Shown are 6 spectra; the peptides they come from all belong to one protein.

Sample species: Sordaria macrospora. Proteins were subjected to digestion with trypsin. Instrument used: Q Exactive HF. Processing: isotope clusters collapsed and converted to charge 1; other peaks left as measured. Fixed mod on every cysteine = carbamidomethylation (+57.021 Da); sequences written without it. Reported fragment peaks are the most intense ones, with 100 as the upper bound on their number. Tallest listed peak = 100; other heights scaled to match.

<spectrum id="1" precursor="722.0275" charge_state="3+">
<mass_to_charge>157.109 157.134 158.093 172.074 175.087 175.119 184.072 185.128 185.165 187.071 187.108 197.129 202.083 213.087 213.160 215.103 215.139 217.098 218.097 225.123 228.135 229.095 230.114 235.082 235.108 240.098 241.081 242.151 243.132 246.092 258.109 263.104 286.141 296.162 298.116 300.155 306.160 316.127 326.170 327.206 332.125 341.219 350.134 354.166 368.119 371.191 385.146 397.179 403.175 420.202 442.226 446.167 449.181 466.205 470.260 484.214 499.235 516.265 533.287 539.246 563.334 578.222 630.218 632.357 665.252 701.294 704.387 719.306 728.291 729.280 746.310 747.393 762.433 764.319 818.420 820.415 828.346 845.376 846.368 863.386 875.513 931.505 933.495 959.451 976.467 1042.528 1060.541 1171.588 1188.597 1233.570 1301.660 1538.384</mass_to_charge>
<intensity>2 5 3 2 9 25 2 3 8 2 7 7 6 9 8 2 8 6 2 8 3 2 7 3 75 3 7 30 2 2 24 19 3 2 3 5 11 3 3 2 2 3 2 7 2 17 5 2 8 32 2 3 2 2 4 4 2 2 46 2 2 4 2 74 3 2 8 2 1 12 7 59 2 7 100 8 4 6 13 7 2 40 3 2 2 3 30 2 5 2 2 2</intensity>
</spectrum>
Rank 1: DFSNNSVVLQEIADVLNMR
Chance of being right: 99%
Ions assigned: 157.109 (y1-18), 157.134 (IA-28 internal), 158.093 (y1-17), 175.119 (y1), 184.072 (SN-18 internal), 185.128 (IA internal), 185.165 (VL-28 internal), 187.071 (AD internal), 187.108 (SV internal), 202.083 (SN internal), 213.160 (VL internal), 215.103 (DV internal), 215.139 (EI-28 internal), 218.097 (NM-28 internal), 225.123 (EI-18 internal), 228.135 (LN internal), 229.095 (NN internal), 230.114 (QE-28 internal), 235.108 (a2), 240.098 (QE-18 internal), 242.151 (LQ internal), 243.132 (EI internal), 246.092 (NM internal), 258.109 (QE internal), 263.104 (b2), 286.141 (ADV internal), 298.116 (SNN-18 internal), 300.155 (IAD internal), 306.160 (y2), 316.127 (SNN internal), 332.125 (b3-18), 341.219 (VLQ internal), 350.134 (b3), 371.191 (LQE internal), 403.175 (y3-17), 420.202 (y3), 446.167 (b4-18), 470.260 (VLQE internal), 516.265 (y4-17), 533.287 (y4), 578.222 (b5), 632.357 (y5), 665.252 (b6), 746.310 (b7-18), 747.393 (y6), 764.319 (b7), 818.420 (y7), 845.376 (b8-18), 846.368 (b8-17), 863.386 (b8), 931.505 (y8), 959.451 (b9-17), 976.467 (b9), 1042.528 (y9-18), 1060.541 (y9), 1171.588 (y10-17), 1188.597 (y10), 1233.570 (b11)

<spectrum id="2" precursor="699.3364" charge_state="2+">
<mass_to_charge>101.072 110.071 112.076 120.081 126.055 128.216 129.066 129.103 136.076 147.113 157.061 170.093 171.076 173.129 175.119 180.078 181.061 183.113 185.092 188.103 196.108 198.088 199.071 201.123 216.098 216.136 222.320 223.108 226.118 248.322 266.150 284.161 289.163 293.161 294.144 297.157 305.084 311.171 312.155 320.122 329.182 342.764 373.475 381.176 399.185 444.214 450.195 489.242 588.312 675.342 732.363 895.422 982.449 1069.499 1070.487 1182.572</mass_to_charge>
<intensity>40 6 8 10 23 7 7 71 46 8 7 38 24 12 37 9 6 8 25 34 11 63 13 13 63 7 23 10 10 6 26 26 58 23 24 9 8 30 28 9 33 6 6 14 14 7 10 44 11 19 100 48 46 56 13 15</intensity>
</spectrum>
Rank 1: QSLSSYGSVAENR
Chance of being right: 99%
Ions assigned: 101.072 (a1), 136.076 (imm Y), 173.129 (SL-28 internal), 175.119 (y1), 183.113 (SL-18 internal), 188.103 (a2), 198.088 (b2-18), 199.071 (b2-17), 201.123 (SL internal), 216.098 (b2), 289.163 (y2), 311.171 (b3-18), 312.155 (b3-17), 329.182 (b3), 399.185 (b4-17), 489.242 (y4), 588.312 (y5), 675.342 (y6), 732.363 (y7), 895.422 (y8), 982.449 (y9), 1069.499 (y10), 1182.572 (y11)

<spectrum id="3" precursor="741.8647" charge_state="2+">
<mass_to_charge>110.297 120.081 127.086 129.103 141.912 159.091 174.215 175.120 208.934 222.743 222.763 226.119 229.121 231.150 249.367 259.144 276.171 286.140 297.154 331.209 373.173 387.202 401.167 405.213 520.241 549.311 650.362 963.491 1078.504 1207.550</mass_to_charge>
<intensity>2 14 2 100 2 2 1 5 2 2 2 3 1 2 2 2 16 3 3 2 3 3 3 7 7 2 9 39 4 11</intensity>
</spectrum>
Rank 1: FKEDPTDTAFGVR
Chance of being right: 99%
Ions assigned: 120.081 (imm F), 175.120 (y1), 259.144 (b2-17), 276.171 (b2), 331.209 (y3), 373.173 (KED internal), 387.202 (b3-18), 405.213 (b3), 520.241 (b4), 549.311 (y5), 650.362 (y6), 963.491 (y9), 1078.504 (y10), 1207.550 (y11)

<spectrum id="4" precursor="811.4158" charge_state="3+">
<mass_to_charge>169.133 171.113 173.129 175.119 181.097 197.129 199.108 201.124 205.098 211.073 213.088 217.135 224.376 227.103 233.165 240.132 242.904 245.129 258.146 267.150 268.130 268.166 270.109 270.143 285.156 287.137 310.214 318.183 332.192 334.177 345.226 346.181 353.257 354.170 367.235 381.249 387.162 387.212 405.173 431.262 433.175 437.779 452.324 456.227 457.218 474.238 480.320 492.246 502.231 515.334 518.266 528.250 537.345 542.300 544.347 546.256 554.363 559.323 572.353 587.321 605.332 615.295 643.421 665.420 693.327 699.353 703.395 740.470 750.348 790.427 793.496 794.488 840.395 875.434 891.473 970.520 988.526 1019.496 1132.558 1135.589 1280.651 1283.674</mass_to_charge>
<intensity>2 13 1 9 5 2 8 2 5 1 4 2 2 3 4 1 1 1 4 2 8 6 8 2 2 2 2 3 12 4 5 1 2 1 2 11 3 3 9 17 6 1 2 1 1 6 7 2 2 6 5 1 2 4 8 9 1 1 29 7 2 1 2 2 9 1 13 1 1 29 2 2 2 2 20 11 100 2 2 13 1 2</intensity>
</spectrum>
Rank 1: FGISSIPDGYLFFPTSMGGLGLR
Chance of being right: 99%
Ions assigned: 171.113 (GI internal), 173.129 (IS-28 internal), 175.119 (y1), 181.097 (PT-18 internal), 199.108 (PT internal), 201.124 (IS internal), 205.098 (b2), 213.088 (PD internal), 217.135 (FP-28 internal), 245.129 (FP internal), 258.146 (GIS internal), 270.109 (PDG internal), 285.156 (GGLG internal), 318.183 (b3), 334.177 (GYL internal), 345.226 (y3), 433.175 (PDGY internal), 474.238 (b5-18), 492.246 (b5), 515.334 (y5), 546.256 (PDGYL internal), 572.353 (y6), 587.321 (b6-18), 605.332 (b6), 693.327 (PDGYLF internal), 703.395 (y7), 790.427 (y8), 891.473 (y9), 970.520 (y10-18), 988.526 (y10), 1019.496 (b10-18), 1135.589 (y11)

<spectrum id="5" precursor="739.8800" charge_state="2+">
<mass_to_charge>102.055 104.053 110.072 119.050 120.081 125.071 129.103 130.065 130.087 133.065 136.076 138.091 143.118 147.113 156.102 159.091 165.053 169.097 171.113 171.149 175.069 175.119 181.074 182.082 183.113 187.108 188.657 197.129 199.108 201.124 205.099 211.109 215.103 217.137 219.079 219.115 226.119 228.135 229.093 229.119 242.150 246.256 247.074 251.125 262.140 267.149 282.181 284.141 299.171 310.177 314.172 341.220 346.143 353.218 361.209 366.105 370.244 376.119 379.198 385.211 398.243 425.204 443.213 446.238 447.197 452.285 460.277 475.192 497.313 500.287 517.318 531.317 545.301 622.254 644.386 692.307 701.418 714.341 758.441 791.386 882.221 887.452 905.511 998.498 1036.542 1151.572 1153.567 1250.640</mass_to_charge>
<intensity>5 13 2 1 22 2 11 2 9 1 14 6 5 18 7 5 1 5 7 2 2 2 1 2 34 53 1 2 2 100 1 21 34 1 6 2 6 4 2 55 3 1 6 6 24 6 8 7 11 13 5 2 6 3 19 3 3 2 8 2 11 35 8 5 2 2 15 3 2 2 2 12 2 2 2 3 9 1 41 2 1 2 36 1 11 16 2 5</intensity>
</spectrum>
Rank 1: EVVDMFGGLAVVDK
Chance of being right: 99%
Ions assigned: 102.055 (a1), 104.053 (imm M), 120.081 (imm F), 129.103 (y1-18), 130.087 (y1-17), 143.118 (GL-28 internal), 147.113 (y1), 171.113 (GL internal), 187.108 (VD-28 internal), 201.124 (a2), 205.099 (FG internal), 211.109 (b2-18), 215.103 (VD internal), 219.079 (DM-28 internal), 228.135 (GGL internal), 229.119 (b2), 242.150 (GLA internal), 247.074 (DM internal), 262.140 (y2), 299.171 (GGLA internal), 310.177 (b3-18), 314.172 (VVD internal), 341.220 (GLAV internal), 346.143 (VDM internal), 361.209 (y3), 385.211 (AVVD internal), 425.204 (b4-18), 443.213 (b4), 460.277 (y4), 531.317 (y5), 701.418 (y7), 758.441 (y8), 905.511 (y9), 1036.542 (y10), 1151.572 (y11), 1250.640 (y12)

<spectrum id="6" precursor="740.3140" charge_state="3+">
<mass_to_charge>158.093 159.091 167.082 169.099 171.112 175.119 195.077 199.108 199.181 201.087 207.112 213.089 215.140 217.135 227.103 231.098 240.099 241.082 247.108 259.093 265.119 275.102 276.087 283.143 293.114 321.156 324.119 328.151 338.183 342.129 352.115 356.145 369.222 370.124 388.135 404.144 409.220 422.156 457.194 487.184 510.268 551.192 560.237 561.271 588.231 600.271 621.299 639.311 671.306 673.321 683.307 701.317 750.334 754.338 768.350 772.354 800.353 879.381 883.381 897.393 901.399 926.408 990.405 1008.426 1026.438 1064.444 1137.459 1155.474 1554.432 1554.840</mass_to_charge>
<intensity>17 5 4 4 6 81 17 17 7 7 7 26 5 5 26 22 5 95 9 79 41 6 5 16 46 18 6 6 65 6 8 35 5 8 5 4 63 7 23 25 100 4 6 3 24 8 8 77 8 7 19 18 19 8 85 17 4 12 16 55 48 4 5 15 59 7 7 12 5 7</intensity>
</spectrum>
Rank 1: TPEEMLAEYEEEEETAYR
Chance of being right: 99%
Ions assigned: 158.093 (y1-17), 171.112 (a2), 175.119 (y1), 199.108 (b2), 201.087 (AE internal), 213.089 (ET-18 internal), 227.103 (PE internal), 231.098 (ET internal), 241.082 (EE-18 internal), 259.093 (EE internal), 265.119 (EY-28 internal), 275.102 (EY-18 internal), 293.114 (EY internal), 321.156 (y2-17), 328.151 (b3), 338.183 (y2), 356.145 (PEE internal), 370.124 (EEE-18 internal), 388.135 (EEE internal), 404.144 (EYE-18 internal), 409.220 (y3), 422.156 (EYE internal), 457.194 (b4), 487.184 (PEEM internal), 510.268 (y4), 560.237 (a5), 588.231 (b5), 600.271 (PEEML internal), 621.299 (y5-18), 639.311 (y5), 671.306 (PEEMLA internal), 673.321 (a6), 683.307 (b6-18), 701.317 (b6), 750.334 (y6-18), 754.338 (b7-18), 768.350 (y6), 772.354 (b7), 879.381 (y7-18), 883.381 (b8-18), 897.393 (y7), 901.399 (b8), 1008.426 (y8-18), 1026.438 (y8), 1137.459 (y9-18), 1155.474 (y9)

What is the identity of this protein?
Reverse transcriptase domain-containing protein (SMACR_06591, A0A8S8ZYK5).

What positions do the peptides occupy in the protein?
DFSNNSVVLQEIADVLNMR (242-260), QSLSSYGSVAENR (347-359), FKEDPTDTAFGVR (472-484), FGISSIPDGYLFFPTSMGGLGLR (694-716), TPEEMLAEYEEEEETAYR (732-749), EVVDMFGGLAVVDK (855-868).

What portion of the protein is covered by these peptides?
100 of 888 residues, which is 11%.